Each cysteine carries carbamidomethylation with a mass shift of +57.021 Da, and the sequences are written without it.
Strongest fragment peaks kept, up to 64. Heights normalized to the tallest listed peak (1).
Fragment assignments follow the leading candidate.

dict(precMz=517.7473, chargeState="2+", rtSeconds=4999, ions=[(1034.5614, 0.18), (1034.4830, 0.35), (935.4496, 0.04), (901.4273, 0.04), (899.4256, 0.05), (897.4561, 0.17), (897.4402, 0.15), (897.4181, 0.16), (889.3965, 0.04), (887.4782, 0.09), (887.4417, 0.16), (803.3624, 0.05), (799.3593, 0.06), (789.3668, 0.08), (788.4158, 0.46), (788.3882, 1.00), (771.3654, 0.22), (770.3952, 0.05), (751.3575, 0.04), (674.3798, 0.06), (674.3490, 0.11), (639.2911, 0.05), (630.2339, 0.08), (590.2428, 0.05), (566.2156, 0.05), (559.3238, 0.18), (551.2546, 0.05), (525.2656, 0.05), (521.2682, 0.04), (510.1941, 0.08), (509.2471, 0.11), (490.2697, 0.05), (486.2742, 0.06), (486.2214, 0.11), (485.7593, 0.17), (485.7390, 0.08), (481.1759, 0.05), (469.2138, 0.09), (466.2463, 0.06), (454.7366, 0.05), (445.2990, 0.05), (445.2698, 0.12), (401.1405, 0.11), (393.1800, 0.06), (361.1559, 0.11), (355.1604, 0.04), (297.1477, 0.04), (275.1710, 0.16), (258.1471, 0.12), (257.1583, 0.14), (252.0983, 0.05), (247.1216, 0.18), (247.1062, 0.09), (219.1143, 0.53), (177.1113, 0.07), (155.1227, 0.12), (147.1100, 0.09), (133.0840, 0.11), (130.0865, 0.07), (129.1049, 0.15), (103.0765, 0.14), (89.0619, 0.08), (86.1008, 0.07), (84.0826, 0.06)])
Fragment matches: y1-17 = 130.0865; y1 = 147.1100; a2 = 219.1143; b2 = 247.1062; y2-18 = 257.1583; y2-17 = 258.1471; y2 = 275.1710; b3 = 361.1559; internal NDNG = 401.1405; y4 = 445.2698; parent-17^2 = 509.2471; y5 = 559.3238; y6 = 674.3490; y7-17 = 771.3654; y7 = 788.3882; y8 = 887.4417
Best hit: M(ox)VNDNGLQK
Match confidence: 0.99
Modified residues: oxidation on M1
Error: -6.0 ppm
Intensity explained: 43%
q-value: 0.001
Observed mass: 1033.480 Da

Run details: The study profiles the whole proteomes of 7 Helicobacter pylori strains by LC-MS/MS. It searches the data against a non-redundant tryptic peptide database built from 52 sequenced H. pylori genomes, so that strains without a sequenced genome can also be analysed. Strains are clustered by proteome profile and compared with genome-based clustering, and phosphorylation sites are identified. Conditions of this sample: organism: Helicobacter pylori. The proteins were cleaved with trypsin.